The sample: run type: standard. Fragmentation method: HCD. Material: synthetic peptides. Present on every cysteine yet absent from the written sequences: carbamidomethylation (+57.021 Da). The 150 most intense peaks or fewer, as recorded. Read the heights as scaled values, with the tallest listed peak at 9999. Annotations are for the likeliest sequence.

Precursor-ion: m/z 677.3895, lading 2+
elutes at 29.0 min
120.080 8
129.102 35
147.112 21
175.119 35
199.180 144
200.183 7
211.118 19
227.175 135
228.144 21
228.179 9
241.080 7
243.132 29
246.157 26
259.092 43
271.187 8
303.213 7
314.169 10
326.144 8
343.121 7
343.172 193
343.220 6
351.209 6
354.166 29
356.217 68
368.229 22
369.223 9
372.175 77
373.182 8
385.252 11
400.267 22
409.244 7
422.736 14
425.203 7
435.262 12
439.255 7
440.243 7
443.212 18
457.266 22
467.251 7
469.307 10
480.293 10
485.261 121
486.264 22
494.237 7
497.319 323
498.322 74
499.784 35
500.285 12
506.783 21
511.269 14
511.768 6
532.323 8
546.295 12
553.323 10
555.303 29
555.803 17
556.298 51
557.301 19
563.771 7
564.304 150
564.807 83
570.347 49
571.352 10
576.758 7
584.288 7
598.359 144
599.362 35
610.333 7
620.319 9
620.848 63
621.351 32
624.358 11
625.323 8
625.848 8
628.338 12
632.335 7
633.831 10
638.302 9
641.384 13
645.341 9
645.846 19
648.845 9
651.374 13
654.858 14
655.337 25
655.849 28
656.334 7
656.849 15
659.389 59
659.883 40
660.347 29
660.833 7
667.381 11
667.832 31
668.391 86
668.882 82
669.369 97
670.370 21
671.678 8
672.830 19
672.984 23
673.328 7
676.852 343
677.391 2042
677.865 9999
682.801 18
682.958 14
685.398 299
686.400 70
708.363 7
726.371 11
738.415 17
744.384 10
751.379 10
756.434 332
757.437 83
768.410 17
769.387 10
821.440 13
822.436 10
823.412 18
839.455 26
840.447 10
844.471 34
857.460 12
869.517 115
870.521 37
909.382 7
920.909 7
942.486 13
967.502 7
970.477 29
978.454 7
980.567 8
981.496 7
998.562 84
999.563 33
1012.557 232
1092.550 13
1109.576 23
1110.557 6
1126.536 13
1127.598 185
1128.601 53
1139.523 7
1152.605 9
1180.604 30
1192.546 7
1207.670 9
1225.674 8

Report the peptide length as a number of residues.
Peptide length = 12 residues.

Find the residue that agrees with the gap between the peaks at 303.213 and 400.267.
The difference is 97.054, which corresponds to proline (P), residue mass 97.053.

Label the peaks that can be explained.
147.112	y1
303.213	y2
400.267	y3
497.319	y4
598.359	y5
685.398	y6
756.434	y7
869.517	y8
435.262	y8++
998.562	y9
499.784	y9++
1127.598	y10
564.304	y10++
620.848	y11++
227.175	b2
356.217	b3
485.261	b4
857.460	b8
1207.670	b11
129.102	y1-H2O
480.293	y4-NH3
667.381	y6-H2O
555.303	y10-H2O++
467.251	b4-H2O
651.374	b6-H2O
839.455	b8-H2O
199.180	a2
457.266	a4
668.391	prec-H2O++
668.882	prec-NH3++
677.391	prec++
241.080	int EE-H2O
243.132	int LE
259.092	int EE
314.169	int ELA
354.166	int LEE-H2O
372.175	int LEE
443.212	int EELA
200.183	a2 isotope
228.179	b2 isotope
373.182	int LEE isotope
486.264	b4 isotope
498.322	y4 isotope
500.285	y9++ isotope
555.803	y10-H2O++ isotope
564.807	y10++ isotope
599.362	y5 isotope
621.351	y11++ isotope
686.400	y6 isotope
757.437	y7 isotope
870.521	y8 isotope
999.563	y9 isotope
1128.601	y10 isotope

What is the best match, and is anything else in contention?
  LLEELASTPPRK, probability 99%

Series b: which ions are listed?
b2, b3, b4, b8 and b11.

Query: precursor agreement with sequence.
Theoretical m/z 677.3905; mass error -1.4 ppm.

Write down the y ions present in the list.
y1, y2, y3, y4, y5, y6, y7, y8, y9, y10 and y11.

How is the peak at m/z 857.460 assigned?
m/z 857.460, ion b8, the first 8 residues (LLEELAST), charge 1+.